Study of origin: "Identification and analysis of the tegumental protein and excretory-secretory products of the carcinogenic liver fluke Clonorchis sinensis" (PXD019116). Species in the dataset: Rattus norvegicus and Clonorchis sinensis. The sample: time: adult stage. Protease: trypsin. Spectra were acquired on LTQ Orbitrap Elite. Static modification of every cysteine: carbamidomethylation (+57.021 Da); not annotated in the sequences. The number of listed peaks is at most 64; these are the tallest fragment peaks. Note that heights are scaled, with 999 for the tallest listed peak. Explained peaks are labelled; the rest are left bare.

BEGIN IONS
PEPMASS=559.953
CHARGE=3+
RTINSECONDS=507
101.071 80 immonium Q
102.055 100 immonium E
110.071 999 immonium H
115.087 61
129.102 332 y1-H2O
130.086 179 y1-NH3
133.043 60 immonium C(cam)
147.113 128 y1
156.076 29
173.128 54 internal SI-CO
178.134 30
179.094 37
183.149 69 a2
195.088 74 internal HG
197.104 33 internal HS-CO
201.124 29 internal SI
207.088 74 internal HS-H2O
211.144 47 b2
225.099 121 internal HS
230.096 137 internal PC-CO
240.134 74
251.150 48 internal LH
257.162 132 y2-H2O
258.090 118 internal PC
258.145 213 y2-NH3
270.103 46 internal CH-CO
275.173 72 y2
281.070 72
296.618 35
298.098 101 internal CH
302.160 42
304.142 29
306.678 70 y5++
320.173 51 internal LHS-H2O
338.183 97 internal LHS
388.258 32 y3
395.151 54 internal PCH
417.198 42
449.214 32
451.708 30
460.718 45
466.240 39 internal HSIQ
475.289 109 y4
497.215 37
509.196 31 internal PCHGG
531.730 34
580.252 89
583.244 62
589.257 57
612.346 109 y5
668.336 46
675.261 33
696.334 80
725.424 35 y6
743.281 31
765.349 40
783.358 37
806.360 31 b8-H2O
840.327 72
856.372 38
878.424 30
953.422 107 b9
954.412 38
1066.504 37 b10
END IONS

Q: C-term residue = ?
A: K = lysine.

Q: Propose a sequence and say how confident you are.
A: LPCHGGTTELHSIQK
ID confidence: 0.99

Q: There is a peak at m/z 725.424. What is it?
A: Ion y6 is the peak at m/z 725.424: the last 6 residues (LHSIQK), charge 1+.